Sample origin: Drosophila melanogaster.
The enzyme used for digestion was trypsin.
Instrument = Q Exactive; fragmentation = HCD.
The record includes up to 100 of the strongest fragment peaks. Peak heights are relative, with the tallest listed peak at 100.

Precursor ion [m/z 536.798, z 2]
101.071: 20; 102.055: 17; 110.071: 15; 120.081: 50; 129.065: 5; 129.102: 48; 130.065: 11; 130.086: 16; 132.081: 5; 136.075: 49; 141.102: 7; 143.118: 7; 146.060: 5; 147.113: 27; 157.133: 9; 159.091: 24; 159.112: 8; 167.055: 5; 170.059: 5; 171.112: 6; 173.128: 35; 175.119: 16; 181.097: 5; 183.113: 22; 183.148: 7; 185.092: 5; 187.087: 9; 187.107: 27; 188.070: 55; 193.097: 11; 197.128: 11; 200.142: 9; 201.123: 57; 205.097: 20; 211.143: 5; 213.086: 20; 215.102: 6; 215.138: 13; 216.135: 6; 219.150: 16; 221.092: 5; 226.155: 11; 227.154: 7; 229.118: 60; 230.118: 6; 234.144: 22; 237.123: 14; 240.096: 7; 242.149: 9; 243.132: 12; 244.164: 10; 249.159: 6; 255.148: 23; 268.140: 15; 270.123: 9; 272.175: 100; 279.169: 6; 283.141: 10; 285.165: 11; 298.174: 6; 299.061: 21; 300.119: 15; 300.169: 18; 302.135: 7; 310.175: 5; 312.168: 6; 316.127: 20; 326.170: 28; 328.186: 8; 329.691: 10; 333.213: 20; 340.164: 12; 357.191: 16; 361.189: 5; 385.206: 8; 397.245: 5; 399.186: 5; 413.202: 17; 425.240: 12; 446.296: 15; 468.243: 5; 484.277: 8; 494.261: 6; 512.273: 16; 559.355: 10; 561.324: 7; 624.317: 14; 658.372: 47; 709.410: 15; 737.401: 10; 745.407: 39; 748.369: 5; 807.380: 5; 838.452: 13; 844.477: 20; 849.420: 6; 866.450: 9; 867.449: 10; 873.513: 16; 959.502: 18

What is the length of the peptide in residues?
It has 10 residues.

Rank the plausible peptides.
- LDVSPDIVSK [99%]

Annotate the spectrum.
229.118 b2
201.123 a2
129.102 y1-H2O
658.372 y6
745.407 y7
326.170 PDI internal
147.113 y1
234.144 y2
844.477 y8
333.213 y3
959.502 y9
413.202 SPDI internal
512.273 b5
130.086 y1-NH3
300.119 SPD internal
446.296 y4
425.240 PDIV internal
329.691 y6²⁺
484.277 a5
328.186 b3
302.135 DVS internal
561.324 y5
494.261 b5-H2O
230.118 b2 isotope
216.135 y2-H2O
310.175 b3-H2O
399.186 DVSP internal